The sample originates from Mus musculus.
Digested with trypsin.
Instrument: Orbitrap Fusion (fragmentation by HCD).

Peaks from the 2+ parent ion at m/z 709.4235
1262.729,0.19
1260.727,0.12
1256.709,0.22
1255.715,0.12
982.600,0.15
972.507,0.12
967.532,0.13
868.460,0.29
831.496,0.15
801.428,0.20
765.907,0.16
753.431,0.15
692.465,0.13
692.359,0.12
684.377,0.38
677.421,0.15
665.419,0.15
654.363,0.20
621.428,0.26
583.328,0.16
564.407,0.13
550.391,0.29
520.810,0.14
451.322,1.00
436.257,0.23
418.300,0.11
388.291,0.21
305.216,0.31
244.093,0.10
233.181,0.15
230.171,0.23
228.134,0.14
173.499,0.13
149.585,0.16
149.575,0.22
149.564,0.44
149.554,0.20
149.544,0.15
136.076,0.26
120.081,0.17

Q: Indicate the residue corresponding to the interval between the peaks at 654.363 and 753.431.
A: Subtraction gives 99.068, which matches the residue mass of valine (V) (99.068).

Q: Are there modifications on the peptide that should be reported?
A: Yes; a TMTpro tag on the N-terminus and a TMTpro tag on K7.

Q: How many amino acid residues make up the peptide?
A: Length: 7 residues.

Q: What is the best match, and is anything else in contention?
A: (tmtpro)-MFAVDVK(tmtpro)
Posterior probability: 0.99

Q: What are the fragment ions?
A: {"immonium F": 120.081, "whole tag": 305.216, "b1": 436.257, "y1": 451.322, "y2": 550.391, "b2": 583.328, "b3": 654.363, "y3": 665.419, "b4": 753.431, "b5": 868.460, "b6": 967.532, "y6": 982.600}

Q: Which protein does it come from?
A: Elongation factor-like GTPase 1 (Efl1, Q8C0D5), residues 417 to 423.

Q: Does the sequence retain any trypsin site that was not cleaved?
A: Missed sites: 0.